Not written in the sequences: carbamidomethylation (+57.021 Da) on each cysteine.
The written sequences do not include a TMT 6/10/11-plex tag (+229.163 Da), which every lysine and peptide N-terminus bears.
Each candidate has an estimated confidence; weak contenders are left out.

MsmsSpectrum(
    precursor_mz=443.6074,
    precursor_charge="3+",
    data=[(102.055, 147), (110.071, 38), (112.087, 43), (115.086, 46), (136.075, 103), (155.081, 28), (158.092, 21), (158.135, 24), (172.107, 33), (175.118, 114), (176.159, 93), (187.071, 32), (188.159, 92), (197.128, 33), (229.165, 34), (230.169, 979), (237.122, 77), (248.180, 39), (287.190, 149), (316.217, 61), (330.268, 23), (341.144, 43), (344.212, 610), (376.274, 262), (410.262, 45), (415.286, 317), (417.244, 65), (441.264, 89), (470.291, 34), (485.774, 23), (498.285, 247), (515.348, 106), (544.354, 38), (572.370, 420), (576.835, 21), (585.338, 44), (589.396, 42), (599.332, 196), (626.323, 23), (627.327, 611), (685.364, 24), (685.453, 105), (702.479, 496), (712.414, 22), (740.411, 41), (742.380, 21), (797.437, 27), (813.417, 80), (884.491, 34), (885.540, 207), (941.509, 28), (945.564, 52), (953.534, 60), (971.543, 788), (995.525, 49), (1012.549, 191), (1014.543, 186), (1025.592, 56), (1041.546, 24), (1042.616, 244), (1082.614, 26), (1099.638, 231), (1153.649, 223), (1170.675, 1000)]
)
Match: GPGGEIGRK, secure
Precursor error: +1.9 ppm | Matched intensity: 46% | Species: Nematostella vectensis | Precursor neutral mass: 1327.800 Da
Annotated peaks:
cleaved tag 230.169
b(5) 627.327
y(4) 702.479
y(3)-NH3 572.370
y(1) 376.274
b(4) 498.285
y(8) 1042.616
a(5) 599.332
b(1) 287.190
imm(E) 102.055
y(2)-NH3 515.348
y(4)-NH3 685.453
b(3) 441.264
b(8) 953.534
y(8)-NH3 1025.592
y(7) 945.564
PGGE internal 341.144
imm(R-NH3) 112.087
y(3) 589.396
b(6) 740.411
a(4) 470.291
b(7) 797.437
a(6) 712.414

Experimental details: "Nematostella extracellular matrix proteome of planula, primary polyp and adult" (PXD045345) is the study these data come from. Source organism: Nematostella vectensis. Digestion of the proteins employed trypsin. Acquisition instrument: Q Exactive.